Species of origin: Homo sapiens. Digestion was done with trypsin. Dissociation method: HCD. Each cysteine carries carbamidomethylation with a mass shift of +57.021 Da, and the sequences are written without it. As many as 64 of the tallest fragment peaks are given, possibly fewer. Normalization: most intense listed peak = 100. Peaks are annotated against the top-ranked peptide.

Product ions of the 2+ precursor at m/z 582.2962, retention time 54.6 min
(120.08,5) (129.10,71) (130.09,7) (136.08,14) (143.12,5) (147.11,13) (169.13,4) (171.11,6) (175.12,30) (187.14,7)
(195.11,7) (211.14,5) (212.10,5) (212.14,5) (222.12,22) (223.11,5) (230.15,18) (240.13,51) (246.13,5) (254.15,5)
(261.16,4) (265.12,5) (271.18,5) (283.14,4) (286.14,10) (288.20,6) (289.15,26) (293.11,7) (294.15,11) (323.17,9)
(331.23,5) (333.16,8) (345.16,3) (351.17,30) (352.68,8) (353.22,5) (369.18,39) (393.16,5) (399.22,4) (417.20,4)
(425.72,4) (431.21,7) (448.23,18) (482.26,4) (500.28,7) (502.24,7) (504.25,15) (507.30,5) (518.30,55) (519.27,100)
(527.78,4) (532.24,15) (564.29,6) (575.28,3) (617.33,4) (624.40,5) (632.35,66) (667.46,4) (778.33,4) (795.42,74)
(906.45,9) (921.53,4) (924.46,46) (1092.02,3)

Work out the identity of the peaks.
[(136.08, "imm Y"), (175.12, "y1"), (212.14, "a2"), (222.12, "b2-H2O"), (223.11, "b2-NH3"), (240.13, "b2"), (265.12, "internal EY-CO"), (271.18, "y2-NH3"), (288.20, "y2"), (293.11, "internal EY"), (345.16, "internal IAC"), (351.17, "b3-H2O"), (369.18, "b3"), (431.21, "y3-NH3"), (448.23, "y3"), (502.24, "y4-NH3"), (504.25, "a4"), (519.27, "y4"), (532.24, "b4"), (632.35, "y5"), (795.42, "y6"), (906.45, "y7-H2O"), (924.46, "y7")]

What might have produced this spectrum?
[Gln->pyro-Glu]-QKEYIACLR
Confidence: 99%
Lower-ranked matches: none found

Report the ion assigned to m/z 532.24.
The peak at m/z 532.24 belongs to b4, i.e. the first 4 residues (QKEY), charge 1+.